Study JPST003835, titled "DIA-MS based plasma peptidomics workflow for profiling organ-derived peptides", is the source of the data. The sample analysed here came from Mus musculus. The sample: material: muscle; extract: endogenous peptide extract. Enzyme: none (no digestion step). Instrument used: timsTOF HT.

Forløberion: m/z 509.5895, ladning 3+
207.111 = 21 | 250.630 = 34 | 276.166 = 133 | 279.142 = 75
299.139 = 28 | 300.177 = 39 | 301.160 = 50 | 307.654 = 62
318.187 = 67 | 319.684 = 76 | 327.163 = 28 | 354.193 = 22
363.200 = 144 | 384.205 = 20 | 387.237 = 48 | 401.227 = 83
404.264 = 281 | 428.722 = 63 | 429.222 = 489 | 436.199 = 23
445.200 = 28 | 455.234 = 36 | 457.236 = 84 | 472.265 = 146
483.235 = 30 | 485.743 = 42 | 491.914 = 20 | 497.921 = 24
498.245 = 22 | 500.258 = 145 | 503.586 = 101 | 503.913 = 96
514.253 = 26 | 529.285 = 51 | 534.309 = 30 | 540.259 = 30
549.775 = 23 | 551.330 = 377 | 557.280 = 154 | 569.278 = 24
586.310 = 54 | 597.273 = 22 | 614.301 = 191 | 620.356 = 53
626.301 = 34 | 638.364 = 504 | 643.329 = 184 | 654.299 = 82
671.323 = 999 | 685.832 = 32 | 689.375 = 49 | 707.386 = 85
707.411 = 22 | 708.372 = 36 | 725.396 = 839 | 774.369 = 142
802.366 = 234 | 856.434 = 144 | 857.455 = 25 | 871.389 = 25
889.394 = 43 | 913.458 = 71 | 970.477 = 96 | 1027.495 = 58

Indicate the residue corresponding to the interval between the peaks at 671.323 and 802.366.
The step is 131.043; methionine (M) has residue mass 131.040 and matches it.

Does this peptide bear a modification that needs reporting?
None.

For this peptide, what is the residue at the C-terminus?
R = arginine.

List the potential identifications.
  RGSQAGGGMSSFKTR (99%)

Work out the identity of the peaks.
{"276.166": "y_2", "404.264": "y_3", "551.330": "y_4", "638.364": "y_5", "319.684": "y_5++", "725.396": "y_6", "363.200": "y_6++", "856.434": "y_7", "428.722": "y_7++", "913.458": "y_8", "457.236": "y_8++", "970.477": "y_9", "485.743": "y_9++", "1027.495": "y_10", "514.253": "y_10++", "549.775": "y_11++", "685.832": "y_14++", "301.160": "b_3", "429.222": "b_4", "500.258": "b_5", "250.630": "b_5++", "557.280": "b_6", "279.142": "b_6++", "614.301": "b_7", "307.654": "b_7++", "671.323": "b_8", "802.366": "b_9", "889.394": "b_10", "445.200": "b_10++", "626.301": "b_13++", "387.237": "y_3-NH3", "534.309": "y_4-NH3", "620.356": "y_5-H2O", "707.386": "y_6-H2O", "708.372": "y_6-NH3", "354.193": "y_6-H2O++", "483.235": "b_5-NH3", "540.259": "b_6-NH3", "597.273": "b_7-NH3", "299.139": "b_7-NH3++", "654.299": "b_8-NH3", "327.163": "b_8-H2O++", "871.389": "b_10-H2O", "436.199": "b_10-H2O++", "401.227": "a_4", "472.265": "a_5", "529.285": "a_6", "586.310": "a_7", "643.329": "a_8", "774.369": "a_9", "503.586": "parent-H2O+++", "503.913": "parent-NH3+++"}

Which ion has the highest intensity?
The peak at m/z 671.323 comes from b_8, that is, the first 8 residues (RGSQAGGG), charge 1+.